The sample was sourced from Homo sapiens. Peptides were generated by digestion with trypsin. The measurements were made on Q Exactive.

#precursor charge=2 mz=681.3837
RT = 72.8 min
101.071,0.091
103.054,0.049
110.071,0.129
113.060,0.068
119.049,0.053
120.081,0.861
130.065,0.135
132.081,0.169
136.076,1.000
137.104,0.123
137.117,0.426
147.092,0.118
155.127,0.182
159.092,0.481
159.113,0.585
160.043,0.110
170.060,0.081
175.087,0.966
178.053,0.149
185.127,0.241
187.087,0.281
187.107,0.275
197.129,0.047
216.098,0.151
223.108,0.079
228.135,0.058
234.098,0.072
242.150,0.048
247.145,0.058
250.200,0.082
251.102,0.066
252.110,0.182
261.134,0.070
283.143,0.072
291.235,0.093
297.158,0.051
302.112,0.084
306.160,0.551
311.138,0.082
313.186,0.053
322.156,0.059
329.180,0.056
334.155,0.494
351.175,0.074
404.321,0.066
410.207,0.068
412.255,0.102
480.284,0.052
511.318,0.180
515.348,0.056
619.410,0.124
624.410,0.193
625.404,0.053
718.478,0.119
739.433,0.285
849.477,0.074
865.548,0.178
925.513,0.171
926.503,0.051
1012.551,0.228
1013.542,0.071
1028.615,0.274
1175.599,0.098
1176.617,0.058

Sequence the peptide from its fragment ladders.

The 2+ precursor at m/z 681.3837 corresponds to a neutral mass of 1360.753 Da.

In the y series, reading runs from the C-terminus and begins at water plus a proton (19.018):
y1 155.127: +136.109 = K(+8.01)
y2 291.235: +136.108 = K(+8.01)
y3 404.321: +113.086 = L/I
y5 619.410: +215.089 = a gap that could be N + T, or Q + S
y6 718.478: +99.068 = V
y7 865.548: +147.070 = F
y8 1028.615: +163.067 = Y
Remaining mass between the last y ion and MH+: 333.15 = a gap that could be F + W

So far the sequence reads <333.15>YFV<215.089>LK[Label:13C(6)15N(2)]K[Label:13C(6)15N(2)], with masses in place of the unread parts. Each L may be isoleucine.

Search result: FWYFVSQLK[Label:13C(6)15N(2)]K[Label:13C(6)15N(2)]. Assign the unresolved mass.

FW accounts for the 333.15 gap (calc. 333.148).
SQ accounts for the 215.089 gap (calc. 215.091).
Total: 1360.751 Da calculated, 1360.753 Da from the precursor.

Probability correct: 0.99
Peak annotations: immonium Q = 101.071 | immonium F = 120.081 | immonium Y = 136.076 | y1-18 = 137.117 | y1 = 155.127 | immonium W = 159.092 | y2 = 291.235 | a2 = 306.160 | internal-SQL = 329.180 | b2 = 334.155 | y3 = 404.321 | internal-YFV = 410.207 | y4-17 = 515.348 | y5 = 619.410 | y6 = 718.478 | y7 = 865.548 | y8 = 1028.615